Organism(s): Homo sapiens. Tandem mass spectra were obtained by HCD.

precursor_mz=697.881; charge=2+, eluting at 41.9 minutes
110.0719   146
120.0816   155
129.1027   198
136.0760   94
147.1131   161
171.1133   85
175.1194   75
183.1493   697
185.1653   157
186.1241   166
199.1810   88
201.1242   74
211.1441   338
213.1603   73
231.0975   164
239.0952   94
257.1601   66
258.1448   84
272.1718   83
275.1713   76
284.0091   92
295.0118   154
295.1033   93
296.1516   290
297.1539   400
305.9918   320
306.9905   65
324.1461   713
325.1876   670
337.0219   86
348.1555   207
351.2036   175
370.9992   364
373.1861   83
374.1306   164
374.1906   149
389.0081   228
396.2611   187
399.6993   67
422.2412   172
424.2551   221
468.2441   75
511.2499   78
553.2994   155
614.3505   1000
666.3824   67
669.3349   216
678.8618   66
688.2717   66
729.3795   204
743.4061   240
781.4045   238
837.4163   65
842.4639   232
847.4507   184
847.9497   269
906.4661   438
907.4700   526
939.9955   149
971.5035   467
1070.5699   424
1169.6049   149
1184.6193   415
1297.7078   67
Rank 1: PLNVEIDPEIQK
Certainty: 90%
Alternatives: PLNVELDPEIQK (prob. 10%)
Modified residues: none
Theoretical neutral mass: 1393.7453 Da
Explained intensity: 44%
Backbone bonds with an ion: 9 of 11
Observed mass: 1393.747 Da
Stretches of unproven order: P8-I10
Peak assignments (first sequence):
- 129.1027: y(1)-H2O
- 147.1131: y(1)
- 183.1493: a(2)
- 211.1441: b(2)
- 257.1601: y(2)-H2O
- 258.1448: y(2)-NH3
- 275.1713: y(2)
- 325.1876: b(3)
- 396.2611: a(4)
- 424.2551: b(4)
- 468.2441: PEIQ internal
- 553.2994: b(5)
- 614.3505: y(5)
- 666.3824: b(6)
- 729.3795: y(6)
- 781.4045: b(7)
- 842.4639: y(7)
- 971.5035: y(8)
- 1070.5699: y(9)
- 1184.6193: y(10)
- 1297.7078: y(11)